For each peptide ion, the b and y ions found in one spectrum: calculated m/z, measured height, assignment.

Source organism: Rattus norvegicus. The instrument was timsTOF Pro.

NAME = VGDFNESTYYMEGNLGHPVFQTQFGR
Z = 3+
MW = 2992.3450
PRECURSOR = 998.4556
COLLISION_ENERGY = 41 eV
peak_mz	INTENSITY	annotation
272.12	30	b3
419.19	100	b4
507.27	4	y4
533.24	40	b5
540.29	38	y9++
662.28	38	b6
693.87	25	y12++
736.37	41	y6
749.31	21	b7
750.89	14	y13++
779.40	11	y14++
843.92	34	y15++
850.36	41	b8
883.44	36	y7
909.44	51	y16++
957.90	21	b17++
990.97	53	y17++
1006.43	40	b18++
1013.42	16	b9
1055.96	5	b19++
1072.50	53	y18++
1079.56	12	y9
1123.03	39	y19++
1166.54	26	y20++
1176.48	29	b10
1193.53	32	b21++
1216.62	22	y10
1231.07	28	y21++
1273.64	10	y11
1288.09	15	y22++
1361.62	23	y23++

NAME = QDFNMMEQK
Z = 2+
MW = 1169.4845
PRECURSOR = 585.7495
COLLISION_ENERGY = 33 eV
peak_mz	INTENSITY	annotation
275.17	37	y2
404.21	52	y3
505.20	47	b4
535.25	65	y4
636.24	42	b5
666.29	43	y5
767.29	23	b6
780.34	100	y6
927.41	43	y7
1024.39	6	b8
1042.43	9	y8

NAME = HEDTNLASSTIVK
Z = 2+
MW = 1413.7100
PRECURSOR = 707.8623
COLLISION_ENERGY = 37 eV
peak_mz	INTENSITY	annotation
246.18	100	y2
267.11	57	b2
359.27	35	y3
483.18	45	b4
547.34	62	y5
597.23	85	b5
634.38	25	y6
705.41	44	y7
781.35	84	b7
818.50	36	y8
868.38	25	b8
1056.46	67	b10
1148.62	8	y11
1268.61	40	b12
1277.66	43	y12

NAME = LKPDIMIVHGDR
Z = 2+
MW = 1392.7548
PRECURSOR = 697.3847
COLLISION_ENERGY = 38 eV
peak_mz	INTENSITY	annotation
484.23	22	y4
583.29	6	y5
698.39	100	b6
940.50	17	y8
1055.53	14	y9
1152.58	11	y10
1219.65	29	b11

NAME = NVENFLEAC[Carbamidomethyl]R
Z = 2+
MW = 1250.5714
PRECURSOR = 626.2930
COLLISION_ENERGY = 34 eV
peak_mz	INTENSITY	annotation
214.12	64	b2
335.15	78	y2
343.16	71	b3
406.19	77	y3
457.20	88	b4
535.23	65	y4
604.27	41	b5
648.31	100	y5
795.38	29	y6
909.42	65	y7
1038.47	67	y8

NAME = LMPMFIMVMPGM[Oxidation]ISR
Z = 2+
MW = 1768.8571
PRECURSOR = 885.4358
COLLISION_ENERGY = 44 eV
peak_mz	INTENSITY	annotation
473.23	10	b4
579.29	46	y5
620.29	81	b5
676.34	100	y6
733.38	53	b6
807.39	87	y7
864.42	63	b7
906.45	52	y8
963.49	86	b8
1037.49	92	y9
1150.58	87	y10
1297.65	70	y11

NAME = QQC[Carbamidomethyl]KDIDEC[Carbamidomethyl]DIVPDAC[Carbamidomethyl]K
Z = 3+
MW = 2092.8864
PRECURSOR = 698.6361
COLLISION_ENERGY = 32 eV
peak_mz	INTENSITY	annotation
378.18	22	y3
590.26	83	y5
646.75	100	b10++
689.33	90	y6
752.82	75	b12++
917.44	23	y8
1077.47	53	y9
1292.49	40	b10

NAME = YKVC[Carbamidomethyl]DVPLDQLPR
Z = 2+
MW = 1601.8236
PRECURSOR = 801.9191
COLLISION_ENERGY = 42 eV
peak_mz	INTENSITY	annotation
292.17	51	b2
391.23	36	b3
513.31	32	y4
551.26	36	b4
628.34	12	y5
666.29	28	b5
765.36	69	b6
838.48	100	y7
937.55	40	y8
1052.57	29	y9
1090.52	16	b9
1212.60	25	y10
1311.67	5	y11
1331.67	5	b11

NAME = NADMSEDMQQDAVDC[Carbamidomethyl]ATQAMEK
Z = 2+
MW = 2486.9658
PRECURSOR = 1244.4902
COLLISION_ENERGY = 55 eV
peak_mz	INTENSITY	annotation
276.16	54	y2
301.11	36	b3
407.20	55	y3
432.15	41	b4
478.23	67	y4
519.19	60	b5
606.29	78	y5
648.23	47	b6
707.34	53	y6
763.26	60	b7
778.38	60	y7
894.30	49	b8
938.41	76	y8
1022.36	22	b9
1053.43	100	y9
1150.41	24	b10
1152.50	47	y10
1223.54	49	y11
1265.44	25	b11
1336.48	38	b12
1338.57	32	y12
1435.55	34	b13
1466.62	38	y13
1594.68	29	y14

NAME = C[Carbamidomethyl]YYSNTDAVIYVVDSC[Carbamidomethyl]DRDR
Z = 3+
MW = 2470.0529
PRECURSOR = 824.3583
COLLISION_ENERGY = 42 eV
peak_mz	INTENSITY	annotation
324.10	100	b2
446.25	14	y3
487.16	63	b3
574.20	49	b4
642.79	48	y10++
699.33	55	y11++
721.30	37	y5
748.86	59	y12++
784.38	58	y13++
789.29	37	b6
808.34	15	y6
841.89	28	y14++
892.42	41	y15++
923.36	40	y7
949.44	61	y16++
975.35	41	b8
992.96	75	y17++
1022.43	37	y8
1074.42	75	b9
1074.49	44	y18++
1156.02	45	y19++
1284.56	38	y10

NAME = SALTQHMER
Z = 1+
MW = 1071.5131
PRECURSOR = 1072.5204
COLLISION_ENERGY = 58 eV
peak_mz	INTENSITY	annotation
304.16	100	y2
373.21	62	b4
435.20	91	y3
572.26	28	y4
638.33	65	b6
769.37	61	b7
898.41	94	b8
914.45	48	y7
985.49	36	y8

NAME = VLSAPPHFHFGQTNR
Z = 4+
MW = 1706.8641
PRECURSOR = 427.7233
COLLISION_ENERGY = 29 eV
peak_mz	INTENSITY	annotation
289.16	41	y2
390.21	5	y3
503.75	43	y8++
572.28	68	y9++
575.29	100	y5
620.80	53	y10++
669.33	77	y11++
722.36	26	y6
748.36	60	y13++
859.42	87	y7
1006.49	38	y8
1143.54	37	y9
1240.60	43	y10

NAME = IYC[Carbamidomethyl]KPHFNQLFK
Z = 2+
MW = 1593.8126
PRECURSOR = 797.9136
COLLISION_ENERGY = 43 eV
peak_mz	INTENSITY	annotation
294.18	64	y2
407.27	61	y3
437.19	93	b3
565.28	63	b4
649.37	24	y5
662.33	87	b5
796.44	29	y6
799.39	71	b6
933.49	54	y7
1030.55	100	y8
1158.64	88	y9
1448.71	39	b11

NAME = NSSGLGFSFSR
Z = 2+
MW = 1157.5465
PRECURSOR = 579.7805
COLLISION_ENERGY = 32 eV
peak_mz	INTENSITY	annotation
262.15	100	y2
496.25	68	y4
643.32	99	y5
700.34	56	y6
750.34	66	b8
813.43	70	y7
870.45	55	y8
957.48	60	y9